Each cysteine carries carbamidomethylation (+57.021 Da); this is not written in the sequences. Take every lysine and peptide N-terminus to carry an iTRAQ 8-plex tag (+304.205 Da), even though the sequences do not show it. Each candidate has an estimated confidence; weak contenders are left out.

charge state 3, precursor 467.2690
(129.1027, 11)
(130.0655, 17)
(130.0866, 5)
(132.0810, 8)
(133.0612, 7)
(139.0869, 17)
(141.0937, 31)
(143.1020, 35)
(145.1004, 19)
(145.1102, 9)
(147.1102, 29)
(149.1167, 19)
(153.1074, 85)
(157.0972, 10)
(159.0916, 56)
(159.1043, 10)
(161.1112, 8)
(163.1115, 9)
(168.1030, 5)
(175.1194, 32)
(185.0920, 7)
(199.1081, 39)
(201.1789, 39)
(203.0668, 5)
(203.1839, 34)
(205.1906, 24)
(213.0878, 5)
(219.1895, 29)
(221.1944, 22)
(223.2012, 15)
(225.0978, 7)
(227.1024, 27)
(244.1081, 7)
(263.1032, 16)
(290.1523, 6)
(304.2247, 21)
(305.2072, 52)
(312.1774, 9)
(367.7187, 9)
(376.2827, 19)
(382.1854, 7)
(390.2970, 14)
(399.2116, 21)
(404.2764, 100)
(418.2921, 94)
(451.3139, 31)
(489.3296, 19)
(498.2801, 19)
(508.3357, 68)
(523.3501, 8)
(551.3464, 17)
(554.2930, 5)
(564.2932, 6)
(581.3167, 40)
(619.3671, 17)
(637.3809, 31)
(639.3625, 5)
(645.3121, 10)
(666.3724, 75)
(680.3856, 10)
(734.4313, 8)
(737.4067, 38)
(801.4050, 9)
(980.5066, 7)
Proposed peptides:
* VFDPEGK [99%]
Chemical formula: C50[13C]14H102N14[15N]2O18 | Precursor mass error: -8.3 ppm | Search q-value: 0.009 | Order not fixed by the main ion series: none
Ion assignments:
(129.1027, 11) (unassigned)
(130.0655, 17) (unassigned)
(130.0866, 5) (unassigned)
(132.0810, 8) (unassigned)
(133.0612, 7) (unassigned)
(139.0869, 17) (unassigned)
(141.0937, 31) (unassigned)
(143.1020, 35) (unassigned)
(145.1004, 19) (unassigned)
(145.1102, 9) (unassigned)
(147.1102, 29) (unassigned)
(149.1167, 19) (unassigned)
(153.1074, 85) (unassigned)
(157.0972, 10) (unassigned)
(159.0916, 56) (unassigned)
(159.1043, 10) (unassigned)
(161.1112, 8) (unassigned)
(163.1115, 9) (unassigned)
(168.1030, 5) (unassigned)
(175.1194, 32) (unassigned)
(185.0920, 7) (unassigned)
(199.1081, 39) (unassigned)
(201.1789, 39) (unassigned)
(203.0668, 5) (unassigned)
(203.1839, 34) (unassigned)
(205.1906, 24) (unassigned)
(213.0878, 5) (unassigned)
(219.1895, 29) (unassigned)
(221.1944, 22) (unassigned)
(223.2012, 15) (unassigned)
(225.0978, 7) (unassigned)
(227.1024, 27) (unassigned)
(244.1081, 7) (unassigned)
(263.1032, 16) (unassigned)
(290.1523, 6) (unassigned)
(304.2247, 21) (unassigned)
(305.2072, 52) (unassigned)
(312.1774, 9) (unassigned)
(367.7187, 9) (y4(2+))
(376.2827, 19) (a1)
(382.1854, 7) (unassigned)
(390.2970, 14) (unassigned)
(399.2116, 21) (unassigned)
(404.2764, 100) (b1)
(418.2921, 94) (unassigned)
(451.3139, 31) (y1)
(489.3296, 19) (unassigned)
(498.2801, 19) (unassigned)
(508.3357, 68) (y2)
(523.3501, 8) (a2)
(551.3464, 17) (b2)
(554.2930, 5) (unassigned)
(564.2932, 6) (unassigned)
(581.3167, 40) (unassigned)
(619.3671, 17) (y3-H2O)
(637.3809, 31) (y3)
(639.3625, 5) (unassigned)
(645.3121, 10) (unassigned)
(666.3724, 75) (b3)
(680.3856, 10) (unassigned)
(734.4313, 8) (y4)
(737.4067, 38) (unassigned)
(801.4050, 9) (unassigned)
(980.5066, 7) (unassigned)

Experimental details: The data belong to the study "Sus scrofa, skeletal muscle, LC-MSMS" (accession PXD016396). Organism of origin: Sus scrofa domesticus. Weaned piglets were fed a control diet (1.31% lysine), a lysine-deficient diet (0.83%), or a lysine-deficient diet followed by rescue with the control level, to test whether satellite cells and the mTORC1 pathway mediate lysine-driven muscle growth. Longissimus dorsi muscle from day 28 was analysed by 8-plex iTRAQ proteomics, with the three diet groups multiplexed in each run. Conditions of this sample: run type: fraction series; strain: Duroc x Landrace x Large White crossbred; material: longissimus dorsi skeletal muscle; multiplexed diets: control (1.31% lysine), lysine deficiency (0.83% lysine), lysine rescue, pooled reference; fraction: 8. The peptides result from digestion with trypsin. For these measurements the instrument was Orbitrap Fusion and fragmentation was done by HCD.